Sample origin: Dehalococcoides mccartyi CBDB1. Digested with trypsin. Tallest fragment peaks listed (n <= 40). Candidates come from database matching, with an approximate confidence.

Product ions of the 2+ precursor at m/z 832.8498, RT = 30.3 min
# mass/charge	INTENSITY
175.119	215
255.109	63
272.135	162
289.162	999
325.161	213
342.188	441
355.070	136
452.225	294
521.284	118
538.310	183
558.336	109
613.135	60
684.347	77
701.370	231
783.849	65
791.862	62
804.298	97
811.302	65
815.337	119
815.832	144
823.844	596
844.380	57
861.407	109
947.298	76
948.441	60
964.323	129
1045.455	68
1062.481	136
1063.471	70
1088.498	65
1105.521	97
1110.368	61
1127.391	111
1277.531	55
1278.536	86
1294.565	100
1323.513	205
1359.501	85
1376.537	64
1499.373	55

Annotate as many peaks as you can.
y1 = 175.119 | y2 = 289.162 | y3 = 452.225 | y6 = 804.298 | y7 = 964.323 | y8 = 1127.391 | y10 = 1323.513 | b3 = 342.188 | b5 = 538.310 | b6 = 701.370 | b7 = 861.407 | b8 = 948.441 | b9 = 1062.481 | b11 = 1376.537 | y2-NH3 = 272.135 | y7-NH3 = 947.298 | y8-NH3 = 1110.368 | b3-NH3 = 325.161 | b5-NH3 = 521.284 | b6-NH3 = 684.347 | b7-NH3 = 844.380 | b9-NH3 = 1045.455 | b11-NH3 = 1359.501 | parent-H2O++ = 823.844

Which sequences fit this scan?
QGRPVYC[Carbamidomethyl]SNC[Trioxidation]YNR
How sure: 90%